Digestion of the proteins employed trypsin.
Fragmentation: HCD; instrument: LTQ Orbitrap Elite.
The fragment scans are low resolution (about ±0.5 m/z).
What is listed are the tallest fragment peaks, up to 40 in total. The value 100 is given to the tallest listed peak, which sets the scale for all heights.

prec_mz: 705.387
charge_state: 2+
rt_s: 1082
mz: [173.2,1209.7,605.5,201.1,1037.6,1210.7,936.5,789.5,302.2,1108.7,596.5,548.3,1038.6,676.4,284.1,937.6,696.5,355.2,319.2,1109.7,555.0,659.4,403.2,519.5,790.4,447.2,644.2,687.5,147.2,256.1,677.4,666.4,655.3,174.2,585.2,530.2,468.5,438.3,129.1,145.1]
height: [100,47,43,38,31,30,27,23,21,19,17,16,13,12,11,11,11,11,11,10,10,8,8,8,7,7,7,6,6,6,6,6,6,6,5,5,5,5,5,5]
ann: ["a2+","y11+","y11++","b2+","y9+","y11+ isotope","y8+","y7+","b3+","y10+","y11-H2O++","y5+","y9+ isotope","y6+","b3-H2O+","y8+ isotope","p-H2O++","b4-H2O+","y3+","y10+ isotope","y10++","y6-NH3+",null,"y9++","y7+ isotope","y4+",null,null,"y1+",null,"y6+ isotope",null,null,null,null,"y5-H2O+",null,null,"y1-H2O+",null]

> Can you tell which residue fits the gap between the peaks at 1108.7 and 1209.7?
The gap is 101.0, which matches threonine (T), residue mass 101.0.

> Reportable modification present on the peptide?
No, nothing to report.

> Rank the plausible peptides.
TVTATFIQTKGDK 0.99

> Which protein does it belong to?
Endoglucanase (Ccel_2392, B8I5I9, Ruminiclostridium cellulolyticum), residues 151 to 163.

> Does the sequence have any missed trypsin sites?
1 left uncut: after K10.

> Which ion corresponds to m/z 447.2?
The peak at m/z 447.2 comes from y4+, that is, the last 4 residues (KGDK), charge 1+.